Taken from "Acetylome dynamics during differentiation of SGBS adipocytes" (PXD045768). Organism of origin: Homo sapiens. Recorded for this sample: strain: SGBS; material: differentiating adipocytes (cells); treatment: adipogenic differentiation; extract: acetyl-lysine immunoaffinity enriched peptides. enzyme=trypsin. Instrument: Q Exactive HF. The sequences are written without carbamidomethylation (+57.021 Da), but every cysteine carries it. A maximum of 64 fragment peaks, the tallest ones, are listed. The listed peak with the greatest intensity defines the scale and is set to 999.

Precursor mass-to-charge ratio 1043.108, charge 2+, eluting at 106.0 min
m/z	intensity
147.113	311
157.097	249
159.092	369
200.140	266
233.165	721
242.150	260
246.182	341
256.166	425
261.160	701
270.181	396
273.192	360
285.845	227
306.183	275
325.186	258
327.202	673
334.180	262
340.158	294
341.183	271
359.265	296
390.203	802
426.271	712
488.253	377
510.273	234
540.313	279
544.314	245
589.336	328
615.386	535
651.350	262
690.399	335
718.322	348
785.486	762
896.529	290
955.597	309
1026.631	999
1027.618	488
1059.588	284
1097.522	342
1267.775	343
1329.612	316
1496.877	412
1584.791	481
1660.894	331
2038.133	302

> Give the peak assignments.
y1 +K (147.113), y2 +V (246.182), y3 +L (359.265), y5 +QQ (615.386), y7 +GI (785.486), y9 +IQ (1026.631), y11 +QI (1267.775), y13 +TQ (1496.877), b2 +VG (157.097), b3 +V (256.166), b4 +K[Acetyl] (426.271), b5 +Y (589.336), b9 (1059.588), y8-NH3 (896.529), internal GVK[Acetyl] (327.202)

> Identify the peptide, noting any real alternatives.
VGVK[Acetyl]YTQQIIQGIQQLVK (prob. 0.99)